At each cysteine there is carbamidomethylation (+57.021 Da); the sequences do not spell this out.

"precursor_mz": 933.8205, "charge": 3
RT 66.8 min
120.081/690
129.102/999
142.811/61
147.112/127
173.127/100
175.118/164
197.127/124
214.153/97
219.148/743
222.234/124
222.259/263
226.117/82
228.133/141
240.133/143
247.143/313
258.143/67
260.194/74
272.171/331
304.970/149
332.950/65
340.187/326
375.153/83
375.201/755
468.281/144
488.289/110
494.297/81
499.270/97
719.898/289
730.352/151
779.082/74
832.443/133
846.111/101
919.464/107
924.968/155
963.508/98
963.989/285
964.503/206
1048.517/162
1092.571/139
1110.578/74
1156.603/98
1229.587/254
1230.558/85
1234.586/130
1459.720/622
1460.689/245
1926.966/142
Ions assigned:
175.118: y1
272.171: y2
832.443: y6
919.464: y7
1048.517: y8
1234.586: y9
1459.720: y11
730.352: y11²⁺
1926.966: y15
963.989: y15²⁺
1156.603: y19²⁺
247.143: b2
375.201: b3
488.289: b4
219.148: a2
226.117: int PQ
228.133: int VQ
240.133: int EK-H2O
258.143: int EK
340.187: int PLE
468.281: int KPLE
120.081: Imm-F
Possible sequences:
  FVQLEGAKPLEKPQWESHYLFPR - 99%
PTMs: none
Elemental formula: C133H195N33O34
Monoisotopic mass: 2798.4544 Da
Precursor mass error: -5.3 ppm
Backbone bonds with an ion: 11 of 22
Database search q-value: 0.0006
Source protein: Nucleolar complex protein 4 homolog (Noc4l, Q8BHY2)
Position in protein: 125-147
Precursor neutral mass: 2798.440 Da

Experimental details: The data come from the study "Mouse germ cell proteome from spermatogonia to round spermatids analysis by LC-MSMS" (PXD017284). The sample comes from Mus musculus. Recorded for this sample: material: male germ cells; fraction: fraction 5. The proteins underwent trypsin digestion. Spectra were recorded on Q Exactive HF using HCD fragmentation.